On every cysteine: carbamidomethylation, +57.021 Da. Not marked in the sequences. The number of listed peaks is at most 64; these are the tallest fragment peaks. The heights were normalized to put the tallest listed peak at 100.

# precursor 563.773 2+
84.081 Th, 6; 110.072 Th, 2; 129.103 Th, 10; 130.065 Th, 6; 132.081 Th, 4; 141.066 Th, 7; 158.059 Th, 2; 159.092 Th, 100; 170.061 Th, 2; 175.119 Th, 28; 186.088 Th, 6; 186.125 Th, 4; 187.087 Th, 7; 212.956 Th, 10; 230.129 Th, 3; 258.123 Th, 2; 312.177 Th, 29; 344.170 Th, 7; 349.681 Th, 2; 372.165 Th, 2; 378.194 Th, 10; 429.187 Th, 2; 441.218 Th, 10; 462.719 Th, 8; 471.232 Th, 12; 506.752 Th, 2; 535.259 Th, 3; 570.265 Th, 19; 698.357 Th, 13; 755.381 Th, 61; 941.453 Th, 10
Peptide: GGAWGKEEHR, confident
PTMs: none | Intensity explained: 88% | Bonds covered: 9 of 9 | Taxon: Dreissena polymorpha | Neutral mass: 1125.531 Da | Stretches of unproven order: none
Identified fragments:
immonium K-NH3	84.081
immonium H	110.072
immonium W	159.092
y1	175.119
b3	186.088
int(GK)	186.125
int(AW-CO)	230.129
int(AW)	258.123
y2	312.177
a4	344.170
y5^2+	349.681
b4	372.165
y6^2+	378.194
b5	429.187
y3	441.218
y7-NH3^2+	462.719
y7^2+	471.232
y8^2+	506.752
y9^2+	535.259
y4	570.265
y5	698.357
y6	755.381
y7	941.453

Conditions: Species: Dreissena polymorpha. The protein sample was treated with trypsin for digestion. The data come from Q Exactive HF.